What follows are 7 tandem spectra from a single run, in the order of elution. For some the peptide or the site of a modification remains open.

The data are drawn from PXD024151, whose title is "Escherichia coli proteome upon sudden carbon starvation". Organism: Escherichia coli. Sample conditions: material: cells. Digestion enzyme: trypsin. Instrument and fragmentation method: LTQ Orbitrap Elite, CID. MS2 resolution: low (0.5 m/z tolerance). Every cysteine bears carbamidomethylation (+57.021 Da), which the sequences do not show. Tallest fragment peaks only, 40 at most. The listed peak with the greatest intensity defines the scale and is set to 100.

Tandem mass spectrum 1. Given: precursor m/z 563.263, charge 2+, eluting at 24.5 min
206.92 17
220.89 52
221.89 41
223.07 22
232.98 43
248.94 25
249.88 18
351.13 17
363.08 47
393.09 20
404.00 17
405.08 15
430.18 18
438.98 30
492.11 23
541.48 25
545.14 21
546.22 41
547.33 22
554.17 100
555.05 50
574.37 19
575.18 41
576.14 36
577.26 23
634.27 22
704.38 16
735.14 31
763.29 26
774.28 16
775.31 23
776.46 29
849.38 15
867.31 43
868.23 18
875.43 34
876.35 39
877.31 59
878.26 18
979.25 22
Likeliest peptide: SFRNEEMGR
Certainty: 0.90
Monoisotopic mass: 1124.5033 Da | Intensity explained: 26% | Bonds covered: 3 of 8 | Precursor neutral mass: 1124.511 Da
Assignments:
206.92: a2
363.08: y3 or a3
492.11: y4
554.17: precursor-H2O++
634.27: b5
735.14: y6
763.29: b6
876.35: b7-H2O

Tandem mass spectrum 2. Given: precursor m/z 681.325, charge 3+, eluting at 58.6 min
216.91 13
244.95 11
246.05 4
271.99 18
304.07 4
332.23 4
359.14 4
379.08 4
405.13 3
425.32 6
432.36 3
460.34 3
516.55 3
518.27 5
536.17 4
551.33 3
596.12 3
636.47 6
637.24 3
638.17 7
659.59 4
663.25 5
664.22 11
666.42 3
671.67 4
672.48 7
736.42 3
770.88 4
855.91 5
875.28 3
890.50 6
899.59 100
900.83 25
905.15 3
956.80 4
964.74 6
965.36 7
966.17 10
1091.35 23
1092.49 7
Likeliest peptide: IMSGNSETETQEVGFKER
Certainty: 0.90
Monoisotopic mass: 2040.9422 Da | Intensity explained: 40% | Bonds covered: 4 of 17 | Precursor neutral mass: 2040.953 Da
Assignments:
216.91: y3++
244.95: b2
332.23: b3
432.36: y3
636.47: y5
855.91: y15++
899.59: y16++

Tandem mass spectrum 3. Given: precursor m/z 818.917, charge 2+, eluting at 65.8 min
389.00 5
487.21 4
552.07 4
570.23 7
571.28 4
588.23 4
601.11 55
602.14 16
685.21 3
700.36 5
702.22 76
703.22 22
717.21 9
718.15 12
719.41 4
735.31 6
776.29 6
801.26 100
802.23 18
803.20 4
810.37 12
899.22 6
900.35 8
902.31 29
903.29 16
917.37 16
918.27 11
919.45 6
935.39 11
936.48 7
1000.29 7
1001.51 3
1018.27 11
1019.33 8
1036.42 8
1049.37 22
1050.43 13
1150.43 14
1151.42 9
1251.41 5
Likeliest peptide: LASNTTFTVTPDANGK
Certainty: 0.99
Monoisotopic mass: 1635.8104 Da | Intensity explained: 85% | Bonds covered: 8 of 15 | Precursor neutral mass: 1635.819 Da
Assignments:
389.00: y4
487.21: b5
570.23: b6-H2O
588.23: b6
601.11: y6
602.14: y6 13C
685.21: y7-NH3
702.22: y7
703.22: y7 13C
717.21: b7-H2O
718.15: b7-NH3
735.31: b7
801.26: y8
802.23: y8 13C
902.31: y9
903.29: y9 13C
917.37: b9-H2O
918.27: b9-H2O 13C
935.39: b9
936.48: b9 13C
1036.42: b10
1049.37: y10
1050.43: y10 13C
1150.43: y11
1151.42: y11 13C
1251.41: y12

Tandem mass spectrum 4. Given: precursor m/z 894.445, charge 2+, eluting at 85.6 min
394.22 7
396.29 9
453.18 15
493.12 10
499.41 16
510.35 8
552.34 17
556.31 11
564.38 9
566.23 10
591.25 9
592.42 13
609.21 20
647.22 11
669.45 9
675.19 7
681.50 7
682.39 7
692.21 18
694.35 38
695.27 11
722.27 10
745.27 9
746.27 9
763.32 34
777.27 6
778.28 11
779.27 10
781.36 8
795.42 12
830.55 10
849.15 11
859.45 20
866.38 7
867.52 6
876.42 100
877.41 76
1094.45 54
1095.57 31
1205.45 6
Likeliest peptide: SHVELQPGFDFQQAGK
Certainty: 0.90
Monoisotopic mass: 1786.8638 Da | Intensity explained: 31% | Bonds covered: 4 of 15 | Precursor neutral mass: 1786.875 Da
Assignments:
453.18: b4
499.41: y9++
566.23: b5
694.35: b6
695.27: b6 13C
763.32: a7
1094.45: y10
1095.57: y10 13C
1205.45: y11-NH3

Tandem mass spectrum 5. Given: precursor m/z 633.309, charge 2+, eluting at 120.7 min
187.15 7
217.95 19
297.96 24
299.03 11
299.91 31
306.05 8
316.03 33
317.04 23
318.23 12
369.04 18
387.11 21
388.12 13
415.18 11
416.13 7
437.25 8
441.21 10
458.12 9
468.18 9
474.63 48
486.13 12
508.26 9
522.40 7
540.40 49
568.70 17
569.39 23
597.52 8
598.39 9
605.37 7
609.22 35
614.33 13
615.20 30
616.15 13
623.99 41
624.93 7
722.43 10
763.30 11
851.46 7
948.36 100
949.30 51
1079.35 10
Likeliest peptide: VSMPEITAMMR
Certainty: 0.99
Monoisotopic mass: 1264.5978 Da | Intensity explained: 53% | Bonds covered: 8 of 10 | Precursor neutral mass: 1264.603 Da
Assignments:
187.15: b2
306.05: y2
387.11: a4
415.18: b4
437.25: y3
474.63: y8++
508.26: y4
540.40: y9++
609.22: y5
623.99: precursor-H2O++
722.43: y6
851.46: y7
948.36: y8
949.30: y8 13C
1079.35: y9

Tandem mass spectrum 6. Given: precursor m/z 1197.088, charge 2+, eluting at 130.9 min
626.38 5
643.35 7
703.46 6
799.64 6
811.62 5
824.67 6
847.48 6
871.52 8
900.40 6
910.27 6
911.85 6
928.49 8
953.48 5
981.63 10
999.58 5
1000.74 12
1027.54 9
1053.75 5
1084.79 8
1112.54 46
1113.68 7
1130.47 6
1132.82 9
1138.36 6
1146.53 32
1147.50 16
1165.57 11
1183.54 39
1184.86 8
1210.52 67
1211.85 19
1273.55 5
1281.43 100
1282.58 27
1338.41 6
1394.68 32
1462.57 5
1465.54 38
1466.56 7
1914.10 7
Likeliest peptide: ELAGVAGCAVAIAPPEM(+15.99)YIDMAK
Certainty: 0.45
Runners-up: ELAGVAGCAVAIAPPEMYIDM(+15.99)AK (confidence 0.45)
The peaks do not settle the modification site.
Precursor neutral mass: 2392.161 Da
Assignments, assuming the first:
900.40: a10
910.27: b10-H2O
928.49: b10
953.48: y18-H2O++
981.63: b11-H2O
999.58: b11
1112.54: b12
1113.68: b12 13C
1132.82: y22++
1165.57: b13-H2O
1183.54: b13
1210.52: y10
1281.43: y11
1282.58: y11 13C
1394.68: y12
1465.54: y13
1466.56: y13 13C

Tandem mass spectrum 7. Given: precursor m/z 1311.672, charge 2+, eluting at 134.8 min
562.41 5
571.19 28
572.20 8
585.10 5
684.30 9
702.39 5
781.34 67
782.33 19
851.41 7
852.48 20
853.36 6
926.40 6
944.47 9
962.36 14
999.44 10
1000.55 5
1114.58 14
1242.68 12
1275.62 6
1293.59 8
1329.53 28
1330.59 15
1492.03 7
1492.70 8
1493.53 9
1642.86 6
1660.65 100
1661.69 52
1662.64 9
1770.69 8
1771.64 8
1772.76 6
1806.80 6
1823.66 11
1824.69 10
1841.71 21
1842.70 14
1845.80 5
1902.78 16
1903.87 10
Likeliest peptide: TLFTVSAGGQPAYSQDFAPLPADIR
Certainty: 0.99
Monoisotopic mass: 2621.3126 Da | Intensity explained: 90% | Bonds covered: 12 of 24 | Precursor neutral mass: 2621.329 Da
Assignments:
571.19: y5
572.20: y5 13C
684.30: y6
702.39: b7-H2O
781.34: y7
782.33: y7 13C
852.48: y8
853.36: y8 13C
944.47: b10-H2O
962.36: b10
999.44: y9
1000.55: y9 13C
1114.58: y10
1242.68: y11
1275.62: b13-H2O
1293.59: b13
1329.53: y12
1330.59: y12 13C
1492.70: y13
1493.53: y13 13C
1642.86: y15-H2O
1660.65: y15
1661.69: y15 13C
1770.69: b17
1771.64: b17 13C
1823.66: b18-H2O
1841.71: b18
1842.70: b18 13C
1845.80: y17
1902.78: y18
1903.87: y18 13C